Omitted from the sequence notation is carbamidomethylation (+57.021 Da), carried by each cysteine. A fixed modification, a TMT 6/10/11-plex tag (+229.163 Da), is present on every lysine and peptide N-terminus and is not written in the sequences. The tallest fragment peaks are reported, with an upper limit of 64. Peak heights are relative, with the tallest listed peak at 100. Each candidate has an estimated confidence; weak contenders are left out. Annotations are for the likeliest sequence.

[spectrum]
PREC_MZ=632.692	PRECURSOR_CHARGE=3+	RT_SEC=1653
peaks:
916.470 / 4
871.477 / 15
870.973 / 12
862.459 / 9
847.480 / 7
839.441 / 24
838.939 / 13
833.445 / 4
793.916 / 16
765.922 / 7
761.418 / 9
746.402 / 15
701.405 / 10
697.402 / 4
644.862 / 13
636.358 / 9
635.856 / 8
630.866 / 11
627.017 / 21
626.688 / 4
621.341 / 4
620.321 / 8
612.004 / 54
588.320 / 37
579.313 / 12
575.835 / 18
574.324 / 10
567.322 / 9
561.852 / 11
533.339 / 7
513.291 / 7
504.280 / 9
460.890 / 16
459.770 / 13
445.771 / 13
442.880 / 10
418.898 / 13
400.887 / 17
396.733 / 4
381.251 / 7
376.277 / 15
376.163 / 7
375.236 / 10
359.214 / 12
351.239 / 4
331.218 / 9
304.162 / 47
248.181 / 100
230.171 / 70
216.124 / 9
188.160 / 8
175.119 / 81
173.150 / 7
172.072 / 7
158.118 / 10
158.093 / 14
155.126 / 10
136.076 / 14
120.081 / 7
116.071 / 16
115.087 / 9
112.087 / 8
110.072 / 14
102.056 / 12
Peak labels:
imm E	102.06
imm R-NH3	112.09
imm Y	136.08
y1-NH3+	158.09
y1+	175.12
intact tag	230.17
a1+	331.22
b1+	359.21
y3+	375.24
y4+	504.28
y10+++	513.29
b5-NH3++	567.32
b5++	575.84
prec-H2O+++	626.69
prec-NH3+++	627.02
y6+	746.40
b8++	761.42
Interpretation: EYRKDLEESIR - 0.98
Modifications: only the fixed ones; Chemical formula: C77[13C]8H140N20[15N]2O26; Share of listed intensity explained: 32%; Bond coverage: 5 of 10; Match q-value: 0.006; Order taken from the database: Y2-D5, L6-E7, S9-I10

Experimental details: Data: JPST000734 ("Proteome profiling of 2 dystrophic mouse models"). Sample source (organism): Mus musculus. Sample details: strain: C57BL/6 background; material: tibialis anterior muscle; health: mixed: healthy and Duchenne muscular dystrophy models; time: 16 weeks of age; multiplexed genotypes: wild type, mdx, mdx52 (3 mice each); fraction: IEF fraction 72. Proteolytic enzyme: trypsin. Acquisition details: instrument Q Exactive, fragmentation HCD.